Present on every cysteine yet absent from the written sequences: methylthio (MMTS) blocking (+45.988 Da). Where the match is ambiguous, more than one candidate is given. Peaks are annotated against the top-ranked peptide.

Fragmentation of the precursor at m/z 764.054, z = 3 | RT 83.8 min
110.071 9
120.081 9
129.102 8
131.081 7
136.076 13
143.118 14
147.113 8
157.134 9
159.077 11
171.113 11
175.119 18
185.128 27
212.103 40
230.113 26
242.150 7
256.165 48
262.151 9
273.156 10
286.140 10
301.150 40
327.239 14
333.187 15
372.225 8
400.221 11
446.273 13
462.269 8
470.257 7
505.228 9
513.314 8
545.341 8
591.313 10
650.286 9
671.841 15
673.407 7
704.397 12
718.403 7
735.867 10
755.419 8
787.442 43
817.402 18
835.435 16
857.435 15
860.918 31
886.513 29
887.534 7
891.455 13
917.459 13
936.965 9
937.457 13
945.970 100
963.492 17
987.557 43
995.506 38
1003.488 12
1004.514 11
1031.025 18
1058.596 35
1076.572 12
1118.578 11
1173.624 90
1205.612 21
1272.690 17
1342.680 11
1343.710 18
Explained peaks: imm(H) 110.071, a_2 131.081, imm(Y) 136.076, AV-CO internal 143.118, b_2 159.077, AV internal 171.113, y_1 175.119, b_3-H2O 212.103, b_3 230.113, QI internal 242.150, a_4 273.156, b_4 301.150, a_5 372.225, b_5 400.221, y_11++ 671.841, y_13++ 735.867, y_14++ 817.402, y_15++ 860.918, y_7 891.455, y_16++ 917.459, y_17-H2O++ 936.965, y_17-NH3++ 937.457, y_17++ 945.970, y_18++ 995.506, y_19++ 1031.025, y_9 1118.578, y_10 1205.612, y_11 1342.680
Proposed peptide: ASAAVGLSYGAHSNLCINQIVR
Confidence: 99%
Formula: C97H160N30O30S2
Bond coverage: 13 of 21
Protein match: Isovaleryl-CoA dehydrogenase, mitochondrial (Ivd, P12007)
Residues: 119-140
Observed mass: 2289.140 Da
Stretches of unproven order: A1-S2, G10-A11, N14-L15, C16-V21

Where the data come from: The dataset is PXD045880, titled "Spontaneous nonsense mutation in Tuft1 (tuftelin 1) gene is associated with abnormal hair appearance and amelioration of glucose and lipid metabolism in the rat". Sample: Rattus norvegicus. Recorded for this sample: strain: BXH6 recombinant inbred; material: liver; genotype: wild type. enzyme=trypsin. MS instrument: Orbitrap Exploris 480 | fragmentation: HCD.